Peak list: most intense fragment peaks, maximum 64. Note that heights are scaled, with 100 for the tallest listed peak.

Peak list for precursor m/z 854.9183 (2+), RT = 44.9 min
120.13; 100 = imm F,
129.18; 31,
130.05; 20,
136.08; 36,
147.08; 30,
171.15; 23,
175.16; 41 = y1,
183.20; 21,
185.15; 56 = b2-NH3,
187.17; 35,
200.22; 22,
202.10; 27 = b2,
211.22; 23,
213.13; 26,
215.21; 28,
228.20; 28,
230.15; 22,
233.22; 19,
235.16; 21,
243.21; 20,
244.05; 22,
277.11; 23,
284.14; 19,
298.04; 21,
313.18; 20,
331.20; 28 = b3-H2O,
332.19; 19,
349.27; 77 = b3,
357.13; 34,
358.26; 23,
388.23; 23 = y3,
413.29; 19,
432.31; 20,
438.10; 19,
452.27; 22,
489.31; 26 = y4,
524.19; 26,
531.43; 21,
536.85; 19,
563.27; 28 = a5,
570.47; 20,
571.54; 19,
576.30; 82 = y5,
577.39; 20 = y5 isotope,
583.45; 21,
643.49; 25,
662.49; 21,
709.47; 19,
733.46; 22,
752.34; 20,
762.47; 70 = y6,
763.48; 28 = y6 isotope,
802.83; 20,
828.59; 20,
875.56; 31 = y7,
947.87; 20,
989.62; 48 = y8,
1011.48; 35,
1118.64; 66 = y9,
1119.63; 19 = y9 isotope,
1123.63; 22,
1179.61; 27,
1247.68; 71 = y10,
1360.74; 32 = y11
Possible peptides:
  NSFLEENLWSTVNR - almost certain, 99%
Calculated monoisotopic mass: 1707.8216 Da
Bond coverage: 11 of 13
Protein match: 5,10-methylenetetrahydrofolate reductase (metF, P57154)
Precursor neutral mass: 1707.822 Da
Order not fixed by the main ion series: N1-S2, V12-N13

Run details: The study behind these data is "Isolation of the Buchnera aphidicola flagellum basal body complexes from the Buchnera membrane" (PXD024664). Sample origin: Buchnera aphidicola str. APS (Acyrthosiphon pisum). Experimental condition: strain: APS (symbiont of Acyrthosiphon pisum); material: Buchnera cells isolated from pea aphids; host: Acyrthosiphon pisum line LSR1, 4th instar. For digestion, trypsin was used. For these measurements the instrument was Orbitrap Fusion. MS2 resolution: low (0.5 m/z tolerance).